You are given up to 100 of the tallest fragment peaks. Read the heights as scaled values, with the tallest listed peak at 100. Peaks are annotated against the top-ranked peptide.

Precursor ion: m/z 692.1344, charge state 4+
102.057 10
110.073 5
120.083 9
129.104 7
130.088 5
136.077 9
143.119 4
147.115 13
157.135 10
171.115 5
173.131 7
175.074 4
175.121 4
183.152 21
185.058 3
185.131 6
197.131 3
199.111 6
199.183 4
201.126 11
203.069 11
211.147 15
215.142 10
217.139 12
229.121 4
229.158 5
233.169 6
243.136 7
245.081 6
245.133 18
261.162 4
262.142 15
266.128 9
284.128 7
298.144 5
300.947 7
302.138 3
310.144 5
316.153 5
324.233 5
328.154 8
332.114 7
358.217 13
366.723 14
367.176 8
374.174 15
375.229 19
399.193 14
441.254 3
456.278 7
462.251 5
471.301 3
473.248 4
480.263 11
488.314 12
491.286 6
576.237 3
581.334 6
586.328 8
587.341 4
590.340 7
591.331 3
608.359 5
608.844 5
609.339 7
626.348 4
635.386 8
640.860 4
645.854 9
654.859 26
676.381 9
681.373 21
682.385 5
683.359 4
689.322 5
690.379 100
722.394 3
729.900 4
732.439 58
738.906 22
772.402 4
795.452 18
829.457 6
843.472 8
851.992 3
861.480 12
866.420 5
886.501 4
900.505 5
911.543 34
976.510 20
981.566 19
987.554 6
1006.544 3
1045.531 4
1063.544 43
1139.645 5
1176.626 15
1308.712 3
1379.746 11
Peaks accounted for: 147.115 is y1 +K; 262.142 is y2 +D; 375.229 is y3 +L; 488.314 is y4 +I; 635.386 is y5 +F; 732.439 is y6 +P; 366.723 is y6++; 861.480 is y7 +E; 976.510 is y8 +D; 1063.544 is y9 +S; 1176.626 is y10 +L; 266.128 is b3 +AGH; 367.176 is b4 +T; 480.263 is b5 +L; 608.359 is b6 +K; 981.566 is b9 +PLY; 491.286 is b9++; 590.340 is b11++ +PT; 1308.712 is b12 +E; 654.859 is b12++; 1379.746 is b13 +A; 690.379 is b13++; 738.906 is b14++ +P; 795.452 is b15++ +I; 851.992 is b16++ +L; 129.104 is y1-H2O; 130.088 is y1-NH3; 843.472 is y7-H2O; 1045.531 is y9-H2O; 462.251 is b5-H2O; 591.331 is b6-NH3; 581.334 is b11-H2O++; 645.854 is b12-H2O++; 681.373 is b13-H2O++; 729.900 is b14-H2O++; 886.501 is b17-H2O++; 171.115 is PT-CO internal; 173.131 is LS-CO internal; 175.074 is SD-CO internal; 183.152 is PL-CO internal; 185.058 is SD-H2O internal; 197.131 is TL-H2O internal; 199.111 is PT internal; 201.126 is LS internal; 203.069 is SD internal; 211.147 is PL internal; 215.142 is TL internal; 217.139 is PF-CO internal; 229.121 is LD internal; 233.169 is FI-CO internal; 245.081 is DE internal; 245.133 is PF internal; 261.162 is FI internal; 284.128 is TEA-H2O internal; 298.144 is EAP internal; 302.138 is TEA internal; 310.144 is PTE-H2O internal; 316.153 is LSD internal; 324.233 is PIL internal; 328.154 is PTE internal; 332.114 is SDE internal; 358.217 is PFI internal; 374.174 is EPF internal; 399.193 is PTEA internal; 471.301 is PFIL internal; 586.328 is PFILD internal; 102.057 is imm(E); 110.073 is imm(H); 120.083 is imm(F); 136.077 is imm(Y)
Leading candidate: AGHTLKPLYPTEAPILSDEPFILDK 99%
Elemental formula: C129H201N29O38; Precursor error: +14.4 ppm; Protein match: NAD(P)/FAD-dependent oxidoreductase (RAK27_01100, A0AAW9JRN5); Position in protein: 185-209; Neutral mass: 2764.508 Da; Order taken from the database: A1-H3, P7-Y9, P10-T11

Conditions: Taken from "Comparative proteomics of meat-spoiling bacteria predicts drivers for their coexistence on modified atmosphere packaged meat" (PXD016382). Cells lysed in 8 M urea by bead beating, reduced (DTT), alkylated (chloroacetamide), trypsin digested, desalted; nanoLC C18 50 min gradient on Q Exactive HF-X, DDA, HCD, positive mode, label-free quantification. Recorded for this sample: material: bacterial cells; medium: meat simulation medium; time: exponential growth phase. Proteins were proteolysed with trypsin. Spectra were recorded on Q Exactive HF-X using HCD fragmentation.